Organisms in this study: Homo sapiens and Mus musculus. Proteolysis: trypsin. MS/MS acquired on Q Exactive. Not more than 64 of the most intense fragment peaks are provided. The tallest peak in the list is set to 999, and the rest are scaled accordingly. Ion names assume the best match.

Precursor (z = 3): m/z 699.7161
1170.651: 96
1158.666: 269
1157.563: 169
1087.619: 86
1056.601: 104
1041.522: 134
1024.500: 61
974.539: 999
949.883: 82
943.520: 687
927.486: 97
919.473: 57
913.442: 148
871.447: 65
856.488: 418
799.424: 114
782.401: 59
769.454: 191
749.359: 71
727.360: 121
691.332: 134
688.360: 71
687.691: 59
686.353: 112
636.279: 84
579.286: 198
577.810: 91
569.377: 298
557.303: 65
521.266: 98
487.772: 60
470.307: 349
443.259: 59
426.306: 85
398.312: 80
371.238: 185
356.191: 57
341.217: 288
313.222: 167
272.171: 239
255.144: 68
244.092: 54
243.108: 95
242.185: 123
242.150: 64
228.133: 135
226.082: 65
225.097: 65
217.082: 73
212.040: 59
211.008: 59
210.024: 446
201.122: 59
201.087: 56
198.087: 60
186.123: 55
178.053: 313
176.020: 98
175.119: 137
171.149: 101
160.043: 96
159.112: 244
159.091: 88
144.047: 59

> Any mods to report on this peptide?
Negative.

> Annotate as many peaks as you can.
{"y9": 943.52, "y8": 856.49, "y4": 470.31, "y5": 569.38, "y2": 272.17, "y7": 769.45, "y3": 371.24, "y1": 175.12, "b10": 1041.52, "b8": 799.42, "y10": 1056.60, "b10²⁺": 521.27, "b9": 927.49, "y11": 1170.65, "b11²⁺": 577.81, "y2-NH3": 255.14, "b6": 557.30, "b10-NH3": 1024.50, "b8-NH3": 782.40, "b5": 443.26, "y17-NH3²⁺": 919.47, "int(LQN)": 356.19, "y3²⁺": 186.12}

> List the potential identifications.
GGKTVNELQNLSSAEVVVPR [almost certain]

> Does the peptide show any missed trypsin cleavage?
1 in total, after K3.

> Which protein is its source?
Insulin-like growth factor 2 mRNA-binding protein 3 (IGF2BP3, O00425, Homo sapiens), residues 506 to 525.

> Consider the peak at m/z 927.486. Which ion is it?
That's b9 at m/z 927.486, in other words the first 9 residues (GGKTVNELQ), charge 1+.

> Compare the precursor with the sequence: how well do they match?
The expected m/z is 699.7148, making the error +1.9 ppm.